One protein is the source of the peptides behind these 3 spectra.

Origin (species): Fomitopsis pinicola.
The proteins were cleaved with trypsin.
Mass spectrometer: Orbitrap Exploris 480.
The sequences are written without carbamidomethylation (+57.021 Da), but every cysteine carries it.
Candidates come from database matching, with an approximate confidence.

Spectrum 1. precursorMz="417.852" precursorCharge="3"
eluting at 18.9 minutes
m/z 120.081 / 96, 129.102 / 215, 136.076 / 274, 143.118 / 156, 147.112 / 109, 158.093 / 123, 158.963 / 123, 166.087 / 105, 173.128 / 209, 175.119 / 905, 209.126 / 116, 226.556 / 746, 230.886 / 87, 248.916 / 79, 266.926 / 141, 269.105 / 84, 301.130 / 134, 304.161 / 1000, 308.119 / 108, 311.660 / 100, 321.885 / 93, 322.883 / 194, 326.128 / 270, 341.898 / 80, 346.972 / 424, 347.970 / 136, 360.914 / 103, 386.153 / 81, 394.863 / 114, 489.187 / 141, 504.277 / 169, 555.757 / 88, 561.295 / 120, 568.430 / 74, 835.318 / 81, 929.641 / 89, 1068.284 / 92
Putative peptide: GMHYSDGSIER
Posterior probability: 99%
Other possibilities: n/a
Annotation: 175.119 y1; 304.161 y2; 209.126 y3++; 504.277 y4; 561.295 y5; 326.128 b3; 489.187 b4; 158.093 y1-NH3; 308.119 b3-H2O; 269.105 int. MH; 301.130 int. HY; 136.076 imm Y

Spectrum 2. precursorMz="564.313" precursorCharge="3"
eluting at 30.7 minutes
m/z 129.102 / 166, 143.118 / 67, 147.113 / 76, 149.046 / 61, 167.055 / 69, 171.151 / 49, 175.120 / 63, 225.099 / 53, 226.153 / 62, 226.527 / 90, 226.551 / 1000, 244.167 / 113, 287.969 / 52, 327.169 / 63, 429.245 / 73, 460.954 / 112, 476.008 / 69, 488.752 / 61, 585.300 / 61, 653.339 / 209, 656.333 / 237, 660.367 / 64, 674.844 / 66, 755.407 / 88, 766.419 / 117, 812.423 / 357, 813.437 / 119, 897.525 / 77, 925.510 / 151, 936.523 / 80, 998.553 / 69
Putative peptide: ARVEEAVGIISHGQPK
Posterior probability: 99%
Other possibilities: n/a
Annotation: 147.113 y1; 244.167 y2; 429.245 y4; 653.339 y6; 327.169 y6++; 766.419 y7; 936.523 y9; 585.300 b5; 656.333 b6; 755.407 b7; 812.423 b8; 925.510 b9; 660.367 b13++; 129.102 y1-H2O; 226.153 y2-H2O; 225.099 int. SH

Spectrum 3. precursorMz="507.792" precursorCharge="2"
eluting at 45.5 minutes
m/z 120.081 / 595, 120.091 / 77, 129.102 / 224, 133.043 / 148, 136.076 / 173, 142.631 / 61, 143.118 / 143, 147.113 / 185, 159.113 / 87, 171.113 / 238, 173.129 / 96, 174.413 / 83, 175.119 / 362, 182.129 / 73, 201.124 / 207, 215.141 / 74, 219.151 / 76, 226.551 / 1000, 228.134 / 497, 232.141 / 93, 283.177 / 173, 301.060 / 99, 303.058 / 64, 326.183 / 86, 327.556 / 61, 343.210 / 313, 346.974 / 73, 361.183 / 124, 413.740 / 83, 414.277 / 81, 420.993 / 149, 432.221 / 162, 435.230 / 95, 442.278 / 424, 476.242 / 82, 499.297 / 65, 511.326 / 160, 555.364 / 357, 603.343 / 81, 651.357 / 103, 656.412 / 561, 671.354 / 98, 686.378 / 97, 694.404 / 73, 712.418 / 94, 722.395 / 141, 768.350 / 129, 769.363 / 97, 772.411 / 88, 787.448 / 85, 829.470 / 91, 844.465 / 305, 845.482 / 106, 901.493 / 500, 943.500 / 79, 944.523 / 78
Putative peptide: LGGMTIVPAR
Posterior probability: 99%
Other possibilities: n/a
Annotation: 175.119 y1; 343.210 y3; 442.278 y4; 555.364 y5; 656.412 y6; 787.448 y7; 844.465 y8; 901.493 y9; 171.113 b2; 228.134 b3; 326.183 y3-NH3; 413.740 y8-H2O++; 143.118 a2

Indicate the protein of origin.
Cobalamin-independent methionine synthase MetE C-terminal/archaeal domain-containing protein (FOMPIDRAFT_1022060, S8EFN1, Fomitopsis schrenkii).

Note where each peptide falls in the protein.
LGGMTIVPAR (81-90), GMHYSDGSIER (263-273), ARVEEAVGIISHGQPK (331-346).

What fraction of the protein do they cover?
Coverage by residue: 37 of 394 (9%).